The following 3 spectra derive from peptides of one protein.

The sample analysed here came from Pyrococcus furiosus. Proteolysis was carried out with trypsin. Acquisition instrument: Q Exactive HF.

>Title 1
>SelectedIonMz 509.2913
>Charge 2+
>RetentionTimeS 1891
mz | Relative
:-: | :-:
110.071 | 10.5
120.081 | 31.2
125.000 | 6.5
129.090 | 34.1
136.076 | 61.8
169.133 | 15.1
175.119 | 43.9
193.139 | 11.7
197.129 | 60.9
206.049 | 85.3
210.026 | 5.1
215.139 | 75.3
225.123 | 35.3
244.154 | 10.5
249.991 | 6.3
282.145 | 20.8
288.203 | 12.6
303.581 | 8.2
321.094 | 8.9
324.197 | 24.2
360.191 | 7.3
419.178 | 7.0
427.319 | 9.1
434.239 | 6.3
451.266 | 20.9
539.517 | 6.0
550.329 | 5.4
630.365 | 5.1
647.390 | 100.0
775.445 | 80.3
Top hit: EIGAPVYLR - secure, 99%
Marked peaks: 136.076 [immonium Y] | 169.133 [internal PV-CO] | 175.119 [y1] | 197.129 [internal PV] | 215.139 [a2] | 225.123 [b2-H2O] | 282.145 [b3-H2O] | 288.203 [y2] | 324.197 [y5 2+] | 360.191 [internal PVY] | 434.239 [y3-NH3] | 451.266 [y3] | 550.329 [y4] | 630.365 [y5-NH3] | 647.390 [y5] | 775.445 [y7]

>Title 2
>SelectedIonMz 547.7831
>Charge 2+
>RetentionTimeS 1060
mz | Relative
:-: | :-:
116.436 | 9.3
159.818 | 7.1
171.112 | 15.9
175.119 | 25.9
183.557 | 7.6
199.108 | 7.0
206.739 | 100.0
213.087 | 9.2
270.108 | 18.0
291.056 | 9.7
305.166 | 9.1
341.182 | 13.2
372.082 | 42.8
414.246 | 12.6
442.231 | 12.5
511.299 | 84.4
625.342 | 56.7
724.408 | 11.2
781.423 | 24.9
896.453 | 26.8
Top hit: TPDGVNPPAAR - secure, 99%
Marked peaks: 171.112 [a2] | 175.119 [y1] | 199.108 [b2] | 213.087 [internal PD] | 270.108 [internal PDG] | 414.246 [y4] | 511.299 [y5] | 625.342 [y6] | 724.408 [y7] | 781.423 [y8] | 896.453 [y9]

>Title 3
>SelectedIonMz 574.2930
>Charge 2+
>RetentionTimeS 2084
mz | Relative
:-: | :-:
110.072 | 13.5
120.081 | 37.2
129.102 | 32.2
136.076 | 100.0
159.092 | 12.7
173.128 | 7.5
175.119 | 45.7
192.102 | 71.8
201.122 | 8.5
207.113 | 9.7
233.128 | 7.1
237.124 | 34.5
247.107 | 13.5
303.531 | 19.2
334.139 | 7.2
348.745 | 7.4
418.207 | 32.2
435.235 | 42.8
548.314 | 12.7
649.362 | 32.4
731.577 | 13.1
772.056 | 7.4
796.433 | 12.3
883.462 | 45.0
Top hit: YTSFTIPYR - secure, 99%
Marked peaks: 120.081 [immonium F] | 136.076 [immonium Y] | 175.119 [y1] | 237.124 [a2] | 247.107 [b2-H2O] | 334.139 [b3-H2O] | 418.207 [y3-NH3] | 435.235 [y3] | 548.314 [y4] | 649.362 [y5] | 796.433 [y6] | 883.462 [y7]

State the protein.
prolyl oligopeptidase (PF0825, Q8U2K9).

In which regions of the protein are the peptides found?
TPDGVNPPAAR (162-172), YTSFTIPYR (339-347), EIGAPVYLR (577-585).

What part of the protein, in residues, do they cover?
29 of 616 residues (5%).